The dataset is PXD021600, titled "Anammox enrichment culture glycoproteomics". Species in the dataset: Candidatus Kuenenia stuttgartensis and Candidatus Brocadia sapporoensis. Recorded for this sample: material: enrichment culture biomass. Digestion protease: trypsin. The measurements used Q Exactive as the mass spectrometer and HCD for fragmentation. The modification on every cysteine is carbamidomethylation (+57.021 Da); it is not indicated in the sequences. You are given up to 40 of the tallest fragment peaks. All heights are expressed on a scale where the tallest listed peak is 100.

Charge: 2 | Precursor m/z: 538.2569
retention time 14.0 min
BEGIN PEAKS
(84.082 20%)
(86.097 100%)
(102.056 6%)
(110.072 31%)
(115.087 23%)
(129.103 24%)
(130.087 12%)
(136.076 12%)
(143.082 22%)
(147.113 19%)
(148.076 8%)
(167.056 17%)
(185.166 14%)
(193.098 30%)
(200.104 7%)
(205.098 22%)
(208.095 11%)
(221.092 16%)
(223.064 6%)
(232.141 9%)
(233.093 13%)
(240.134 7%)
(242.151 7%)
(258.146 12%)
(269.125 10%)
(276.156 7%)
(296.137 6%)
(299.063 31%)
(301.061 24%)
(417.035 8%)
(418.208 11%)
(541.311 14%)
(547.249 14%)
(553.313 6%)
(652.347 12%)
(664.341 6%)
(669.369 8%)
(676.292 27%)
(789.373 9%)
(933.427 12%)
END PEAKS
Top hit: AAGSIEEGEGR
ID confidence: near certain, 99%
Other candidates: none
Elemental formula: C42H70N14O19
Matched intensity: 41%
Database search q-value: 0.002
Precursor neutral mass: 1074.499 Da
Peptide ends: one end was not made by the enzyme
Order not shown by the fragments: G8-E9, G10-R11
Peak labels:
  86.097 Imm-L/I
  102.056 Imm-E
  115.087 a2
  143.082 b2
  200.104 b3
  232.141 y2
  240.134 internal GSI-H2O
  258.146 internal GSI
  269.125 b4-H2O
  418.208 y4
  547.249 y5
  676.292 y6
  789.373 y7
  933.427 y9